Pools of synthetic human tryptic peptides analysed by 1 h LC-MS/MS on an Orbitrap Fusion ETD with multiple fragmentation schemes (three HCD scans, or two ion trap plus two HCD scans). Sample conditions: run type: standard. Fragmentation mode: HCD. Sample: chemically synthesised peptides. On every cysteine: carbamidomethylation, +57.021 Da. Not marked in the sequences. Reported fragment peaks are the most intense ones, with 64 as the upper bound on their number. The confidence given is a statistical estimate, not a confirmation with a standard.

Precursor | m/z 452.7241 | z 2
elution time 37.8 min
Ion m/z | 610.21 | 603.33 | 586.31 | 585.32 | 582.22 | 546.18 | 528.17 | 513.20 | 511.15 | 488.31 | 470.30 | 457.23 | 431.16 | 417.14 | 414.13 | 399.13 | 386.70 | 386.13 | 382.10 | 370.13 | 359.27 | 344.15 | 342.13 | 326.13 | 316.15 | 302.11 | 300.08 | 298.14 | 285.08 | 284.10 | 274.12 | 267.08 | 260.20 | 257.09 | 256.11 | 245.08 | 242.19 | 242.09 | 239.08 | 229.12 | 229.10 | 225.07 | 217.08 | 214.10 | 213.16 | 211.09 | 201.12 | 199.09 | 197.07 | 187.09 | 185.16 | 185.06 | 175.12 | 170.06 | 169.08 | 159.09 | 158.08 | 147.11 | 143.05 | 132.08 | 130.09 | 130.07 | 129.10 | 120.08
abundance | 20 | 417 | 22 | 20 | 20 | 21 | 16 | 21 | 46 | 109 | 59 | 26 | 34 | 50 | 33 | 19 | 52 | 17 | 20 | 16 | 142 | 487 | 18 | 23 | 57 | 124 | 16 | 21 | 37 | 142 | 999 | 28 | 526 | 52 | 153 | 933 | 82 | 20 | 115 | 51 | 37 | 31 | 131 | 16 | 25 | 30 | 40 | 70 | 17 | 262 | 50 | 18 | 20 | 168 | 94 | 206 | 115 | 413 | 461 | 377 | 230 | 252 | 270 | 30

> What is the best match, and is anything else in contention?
{"DWDEVLK": 0.99}

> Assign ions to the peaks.
129.10 y1-H2O; 130.09 y1-NH3; 147.11 y1; 159.09 W immonium; 185.16 internal VL-CO; 201.12 internal EV-CO; 213.16 internal VL; 217.08 internal DE-CO; 229.12 internal EV; 242.19 y2-H2O; 245.08 internal DE; 260.20 y2; 274.12 a2; 284.10 b2-H2O; 302.11 b2; 326.13 internal DEV-H2O; 344.15 internal DEV; 359.27 y3; 386.70 y6-NH3(2+); 399.13 b3-H2O; 417.14 b3; 431.16 internal WDE; 457.23 internal DEVL; 470.30 y4-H2O; 488.31 y4; 528.17 b4-H2O; 546.18 b4; 585.32 y5-H2O; 586.31 y5-NH3; 603.33 y5

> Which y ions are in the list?
y1, y2, y3, y4 and y5.

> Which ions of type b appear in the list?
b2, b3 and b4.

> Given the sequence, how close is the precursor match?
With a calculated m/z of 452.7242, the error comes to -0.2 ppm.

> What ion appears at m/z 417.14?
At m/z 417.14 the ion is b3, which denotes the first 3 residues (DWD), charge 1+.